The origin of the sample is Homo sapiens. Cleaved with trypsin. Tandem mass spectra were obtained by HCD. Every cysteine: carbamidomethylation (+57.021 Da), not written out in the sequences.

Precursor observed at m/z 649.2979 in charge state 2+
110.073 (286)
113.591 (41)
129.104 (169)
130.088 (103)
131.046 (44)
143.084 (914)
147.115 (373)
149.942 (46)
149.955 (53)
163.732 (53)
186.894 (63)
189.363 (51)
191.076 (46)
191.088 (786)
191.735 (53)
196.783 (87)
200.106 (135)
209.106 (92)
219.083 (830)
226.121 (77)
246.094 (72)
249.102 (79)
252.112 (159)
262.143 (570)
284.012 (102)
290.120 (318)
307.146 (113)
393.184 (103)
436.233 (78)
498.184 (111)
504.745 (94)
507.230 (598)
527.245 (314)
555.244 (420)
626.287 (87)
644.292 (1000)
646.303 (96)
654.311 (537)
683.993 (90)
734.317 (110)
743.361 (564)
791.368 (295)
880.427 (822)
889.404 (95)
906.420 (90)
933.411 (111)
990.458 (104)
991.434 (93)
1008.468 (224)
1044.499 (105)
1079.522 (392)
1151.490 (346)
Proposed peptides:
  SMAQHVHNMDK, 99%
Elemental formula: C52H84N18O17S2
Error: +8.4 ppm
Protein's organism: Homo sapiens
Precursor neutral mass: 1296.581 Da
Residues the ladder does not order: S1-M2
Peak identities:
- 110.073: imm. H
- 129.104: y1-H2O
- 130.088: y1-NH3
- 147.115: y1
- 191.088: a2
- 200.106: internal AQ
- 219.083: b2
- 246.094: internal NM
- 252.112: internal HN
- 262.143: y2
- 290.120: b3
- 393.184: y3
- 436.233: internal AQHV
- 498.184: internal HNMD
- 504.745: y8^2
- 507.230: y4
- 527.245: a5
- 555.244: b5
- 644.292: y5
- 654.311: b6
- 743.361: y6
- 791.368: b7
- 880.427: y7
- 1079.522: y9
- 1151.490: b10